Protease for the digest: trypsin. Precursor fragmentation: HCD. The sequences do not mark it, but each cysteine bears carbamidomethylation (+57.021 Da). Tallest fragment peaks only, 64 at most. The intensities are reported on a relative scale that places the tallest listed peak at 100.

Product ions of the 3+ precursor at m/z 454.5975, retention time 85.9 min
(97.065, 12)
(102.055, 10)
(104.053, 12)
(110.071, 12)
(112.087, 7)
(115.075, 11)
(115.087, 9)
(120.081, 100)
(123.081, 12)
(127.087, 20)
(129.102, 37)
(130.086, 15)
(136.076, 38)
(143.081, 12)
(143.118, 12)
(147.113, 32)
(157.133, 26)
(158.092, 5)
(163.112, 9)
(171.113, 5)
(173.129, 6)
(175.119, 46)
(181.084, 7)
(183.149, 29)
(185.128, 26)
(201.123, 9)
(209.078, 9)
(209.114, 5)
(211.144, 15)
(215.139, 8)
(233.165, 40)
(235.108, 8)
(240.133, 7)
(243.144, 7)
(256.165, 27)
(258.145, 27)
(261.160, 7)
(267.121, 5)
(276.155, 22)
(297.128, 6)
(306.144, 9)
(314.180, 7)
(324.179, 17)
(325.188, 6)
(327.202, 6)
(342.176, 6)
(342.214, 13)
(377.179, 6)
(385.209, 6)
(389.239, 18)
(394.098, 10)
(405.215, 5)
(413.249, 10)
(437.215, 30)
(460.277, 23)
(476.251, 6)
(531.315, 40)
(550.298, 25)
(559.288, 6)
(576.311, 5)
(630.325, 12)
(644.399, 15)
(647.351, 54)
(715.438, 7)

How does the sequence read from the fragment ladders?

The precursor appears at m/z 454.5975 with charge 3+; its neutral mass is 1360.771 Da.

y-ion series, C-terminus onward, starting at 19.018 (water plus a proton):
y1 147.113: +128.095 = K
y2 276.155: +129.042 = E
y3 389.239: +113.084 = L/I
y4 460.277: +71.038 = A
y5 531.315: +71.038 = A
y6 644.399: +113.084 = L/I
y7 715.438: +71.039 = A
Gap from the last y ion to MH+: 646.34 = residues left unassigned

b series, reading in from the N-terminus, initial value a proton (1.007):
b ion 143.081: +142.074 = a gap consistent with A + A
b ion 342.214: +199.133 = a mass that would fit A + K
b ion 413.249: +71.035 = A
b ion 576.311: +163.062 = Y
b ion 647.351: +71.040 = A

That gives (142.074 Da)(199.133 Da)AYAALAALEK; these steps do not settle the rest. Leu and Ile weigh the same, so both are written L.

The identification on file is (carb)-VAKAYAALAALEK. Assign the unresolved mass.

- (carb)-V: calculated 142.074, observed 142.074
- AK: calculated 199.132, observed 199.133
Calculated mass 1360.771 Da; observed 1360.771 Da.

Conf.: 99%
Assigned peaks: 102.055 immonium E, 115.087 a1+, 129.102 y1-H2O+, 130.086 y1-NH3+, 136.076 immonium Y, 143.081 b1+, 147.113 y1+, 256.165 internal AAL, 258.145 y2-H2O+, 276.155 y2+, 306.144 internal AYA, 324.179 b6++, 325.188 b3-NH3+, 327.202 internal AALA, 342.214 b3+, 377.179 internal AYAA, 385.209 internal AALE, 389.239 y3+, 413.249 b4+, 460.277 y4+, 531.315 y5+, 559.288 b5-NH3+, 576.311 b5+, 630.325 b6-NH3+, 644.399 y6+, 647.351 b6+, 715.438 y7+